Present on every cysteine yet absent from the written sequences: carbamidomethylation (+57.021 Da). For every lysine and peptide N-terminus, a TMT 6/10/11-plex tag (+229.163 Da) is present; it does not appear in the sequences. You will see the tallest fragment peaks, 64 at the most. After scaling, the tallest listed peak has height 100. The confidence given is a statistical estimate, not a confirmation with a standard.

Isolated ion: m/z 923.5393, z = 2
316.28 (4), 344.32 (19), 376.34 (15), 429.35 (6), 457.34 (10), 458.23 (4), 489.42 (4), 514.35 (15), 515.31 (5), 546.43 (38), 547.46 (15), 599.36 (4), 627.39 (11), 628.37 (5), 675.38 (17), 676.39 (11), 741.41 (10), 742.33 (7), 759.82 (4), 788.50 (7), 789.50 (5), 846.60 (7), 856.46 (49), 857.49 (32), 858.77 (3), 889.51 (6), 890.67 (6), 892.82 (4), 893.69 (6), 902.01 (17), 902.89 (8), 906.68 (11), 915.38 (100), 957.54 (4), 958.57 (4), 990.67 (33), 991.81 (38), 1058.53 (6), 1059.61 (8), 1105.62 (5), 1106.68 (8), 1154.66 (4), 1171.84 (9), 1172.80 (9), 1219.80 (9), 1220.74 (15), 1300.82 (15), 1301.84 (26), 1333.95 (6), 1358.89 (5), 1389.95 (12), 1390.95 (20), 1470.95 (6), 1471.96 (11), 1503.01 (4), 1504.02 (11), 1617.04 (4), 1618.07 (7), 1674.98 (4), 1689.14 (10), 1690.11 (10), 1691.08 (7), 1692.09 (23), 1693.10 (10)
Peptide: NLGLNDTTIEGLK, probability 99%
Theoretical neutral mass: 1845.0613 Da | Precursor mass error: +1.5 ppm | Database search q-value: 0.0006 | From protein: Pyruvate, phosphate dikinase (PPDK, A0SNX6) | Position in protein: 103-115 | Taxon: Paratrimastix pyriformis | Observed mass: 1845.064 Da
Fragment assignments: 915.38 [precursor-NH3²⁺] | 856.46 [b6] | 546.43 [y3] | 990.67 [y7] | 857.49 [b6 13C] | 344.32 [b1] | 675.38 [y4] | 376.34 [y1] | 1300.82 [b10] | 547.46 [y3 13C] | 514.35 [b3] | 1389.95 [y11] | 627.39 [b4] | 457.34 [b2] | 741.41 [b5] | 1171.84 [b9] | 1219.80 [y9] | 788.50 [y5] | 429.35 [a2] | 1058.53 [b8] | 889.51 [y6] | 1470.95 [b12] | 1105.62 [y8] | 628.37 [b4 13C] | 515.31 [b3 13C] | 957.54 [b7] | 1503.01 [y12] | 1154.66 [b9-NH3] | 489.42 [y2] | 316.28 [a1] | 458.23 [b2 13C] | 599.36 [a4]

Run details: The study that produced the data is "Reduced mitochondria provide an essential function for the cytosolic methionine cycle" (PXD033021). The material is from Paratrimastix pyriformis. Experimental condition: material: cells; tmt channels: differential centrifugation subcellular fractions (LOPIT). Enzyme used for proteolysis: trypsin. The measurements used Orbitrap Fusion as the mass spectrometer and CID for fragmentation. Expect fragment mass errors of up to 0.5 m/z.